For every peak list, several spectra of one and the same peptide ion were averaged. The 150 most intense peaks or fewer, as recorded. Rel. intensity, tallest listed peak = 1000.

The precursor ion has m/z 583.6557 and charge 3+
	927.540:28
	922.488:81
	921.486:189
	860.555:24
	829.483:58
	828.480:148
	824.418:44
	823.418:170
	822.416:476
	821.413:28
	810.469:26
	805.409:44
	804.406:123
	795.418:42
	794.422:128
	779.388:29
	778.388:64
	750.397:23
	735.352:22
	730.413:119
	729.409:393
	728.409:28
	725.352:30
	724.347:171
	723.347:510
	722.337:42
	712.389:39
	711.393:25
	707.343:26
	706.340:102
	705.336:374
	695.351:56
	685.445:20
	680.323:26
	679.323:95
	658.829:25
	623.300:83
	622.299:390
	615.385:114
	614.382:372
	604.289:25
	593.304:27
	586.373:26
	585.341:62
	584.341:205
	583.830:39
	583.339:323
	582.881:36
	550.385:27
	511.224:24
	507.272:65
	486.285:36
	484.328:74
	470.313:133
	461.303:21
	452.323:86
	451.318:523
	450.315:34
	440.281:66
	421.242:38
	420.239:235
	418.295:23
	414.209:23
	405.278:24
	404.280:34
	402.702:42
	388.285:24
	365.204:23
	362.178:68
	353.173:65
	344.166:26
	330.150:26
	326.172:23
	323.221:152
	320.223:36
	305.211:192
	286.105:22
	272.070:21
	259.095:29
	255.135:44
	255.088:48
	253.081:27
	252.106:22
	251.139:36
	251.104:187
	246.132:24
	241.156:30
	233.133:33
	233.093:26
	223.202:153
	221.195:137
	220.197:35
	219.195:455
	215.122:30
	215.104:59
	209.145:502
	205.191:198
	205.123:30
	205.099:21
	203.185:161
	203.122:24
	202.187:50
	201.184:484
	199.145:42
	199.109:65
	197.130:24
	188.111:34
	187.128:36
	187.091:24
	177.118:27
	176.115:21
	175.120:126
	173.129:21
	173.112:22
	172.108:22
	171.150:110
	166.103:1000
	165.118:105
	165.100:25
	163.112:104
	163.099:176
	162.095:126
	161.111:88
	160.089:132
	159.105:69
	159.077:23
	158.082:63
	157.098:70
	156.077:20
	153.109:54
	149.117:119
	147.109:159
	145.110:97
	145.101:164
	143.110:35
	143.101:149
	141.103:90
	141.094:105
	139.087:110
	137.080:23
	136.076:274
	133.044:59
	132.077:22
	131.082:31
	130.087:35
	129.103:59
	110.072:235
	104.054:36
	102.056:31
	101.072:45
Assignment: [+304.2054]-DSDTVVVN[+0.9840]YK[+304.2054] (0.99)
Mods: an iTRAQ 8-plex tag on the N-terminus, deamidation on N8 and an iTRAQ 8-plex tag on K10; Molecular formula: C63[13C]14H125N17[15N]2O26; Monoisotopic mass: 1747.9454 Da; Cleavages seen: 9 of 9; Source protein: FKBP-type peptidyl-prolyl cis-trans isomerase FkpA (fkpA, P45523); Species: Escherichia coli
What each peak is:
451.318,y1
723.347,b4
822.416,b5
729.409,y3
622.299,b3
705.336,b4-H2O
614.382,y2
136.076,imm(Y)
420.239,b1
305.211,cleaved tag
921.486,b6
724.347,b4 13C
823.418,b5 13C
828.480,y4
794.422,a5
804.406,b5-H2O
730.413,y3 13C
615.385,y2 13C
706.340,b4-H2O 13C
452.323,y1 13C
623.300,b3 13C
922.488,b6 13C
507.272,b2
829.483,y4 13C
695.351,a4
805.409,b5-H2O 13C
824.418,b5 13C2
795.418,a5 13C
712.389,y3-NH3
421.242,b1 13C
725.352,b4 13C2
927.540,y5
810.469,y4-H2O
707.343,b4-H2O 13C2
604.289,b3-H2O
711.393,y3-H2O
365.204,y3++
137.080,imm(Y) 13C

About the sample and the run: Sample species: Escherichia coli. Fragmentation: HCD.